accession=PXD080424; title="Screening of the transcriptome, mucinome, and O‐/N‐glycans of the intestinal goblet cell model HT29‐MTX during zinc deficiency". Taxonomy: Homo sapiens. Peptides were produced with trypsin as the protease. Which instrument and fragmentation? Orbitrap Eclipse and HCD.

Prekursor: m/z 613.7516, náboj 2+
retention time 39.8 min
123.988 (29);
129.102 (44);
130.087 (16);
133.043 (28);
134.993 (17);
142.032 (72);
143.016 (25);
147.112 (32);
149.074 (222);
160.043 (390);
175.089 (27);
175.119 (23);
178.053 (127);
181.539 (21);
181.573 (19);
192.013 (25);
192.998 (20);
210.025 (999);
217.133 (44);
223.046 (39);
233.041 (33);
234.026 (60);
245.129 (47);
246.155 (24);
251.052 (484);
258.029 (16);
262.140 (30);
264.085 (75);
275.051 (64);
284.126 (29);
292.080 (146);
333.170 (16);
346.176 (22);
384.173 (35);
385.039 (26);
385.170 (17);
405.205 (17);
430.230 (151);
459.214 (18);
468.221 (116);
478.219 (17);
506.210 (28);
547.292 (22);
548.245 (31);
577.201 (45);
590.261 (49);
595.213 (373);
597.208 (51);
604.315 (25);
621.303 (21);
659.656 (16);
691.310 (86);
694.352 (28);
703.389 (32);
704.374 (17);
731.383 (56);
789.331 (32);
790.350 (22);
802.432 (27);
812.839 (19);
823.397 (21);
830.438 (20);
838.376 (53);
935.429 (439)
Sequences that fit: {"MC(+57.02)PFTC(+57.02)PADK": "firm, 99%"}
Mods: carbamidomethylation on C2 and carbamidomethylation on C6 | Formula: C51H79N13O16S3 | Monoisotopic mass: 1225.4930 Da | Precursor error: -3.5 ppm | From protein: Mucin-5AC (MUC5AC, P98088) | Location: 5211-5220 | Species: Homo sapiens | Residues the ladder does not order: M1-C2, P7-A8
Fragment matches: {"935.43": "y8", "430.23": "y4", "292.08": "b2", "468.22": "y8²⁺", "691.31": "y6", "264.09": "a2", "838.38": "y7", "590.26": "y5", "129.10": "y1-H2O", "147.11": "y1", "262.14": "y2", "284.13": "int PAD", "506.21": "int C(+57.02)PFT", "133.04": "imm. C(cam)", "346.18": "int PFT", "459.21": "y8-H2O²⁺", "130.09": "y1-NH3"}